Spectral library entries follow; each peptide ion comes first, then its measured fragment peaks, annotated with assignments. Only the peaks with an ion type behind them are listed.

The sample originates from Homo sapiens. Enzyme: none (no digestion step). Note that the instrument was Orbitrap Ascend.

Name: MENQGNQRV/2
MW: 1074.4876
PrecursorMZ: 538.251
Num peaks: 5
233.096 93 a2
261.090 100 b2
274.188 31 y2
402.246 29 y3
516.288 39 y4
Est. probability: 98%

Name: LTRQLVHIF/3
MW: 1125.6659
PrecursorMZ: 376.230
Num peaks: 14
110.071 41 imm. H
120.081 100 imm. F
223.156 2 int HI-CO
237.136 2 int VH
251.150 4 int HI
371.241 3 b3
471.303 2 a4
499.300 12 b4
612.385 12 b5
683.456 27 a6
711.451 30 b6
820.515 20 a7
848.509 14 b7
961.594 7 b8
Est. probability: 99%

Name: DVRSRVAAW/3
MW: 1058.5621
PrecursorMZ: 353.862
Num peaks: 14
159.092 43 imm. W
187.087 4 y1-H2O
187.108 13 a2
205.097 6 y1
499.312 7 int VRSR
597.311 11 b5-NH3
614.337 20 b5
685.410 7 a6
696.380 8 b6-NH3
713.408 7 b6
767.416 9 b7-NH3
784.443 46 b7
827.485 100 a8
855.479 25 b8
Est. probability: 98%

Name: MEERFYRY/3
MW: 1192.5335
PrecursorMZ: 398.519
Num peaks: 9
120.081 11 imm. F
136.076 13 imm. Y
233.096 9 a2
402.712 5 y5++
458.229 4 y6-H2O++
648.311 7 y4
933.457 33 y6
1044.491 24 y7-H2O
1062.501 100 y7
Est. probability: 99%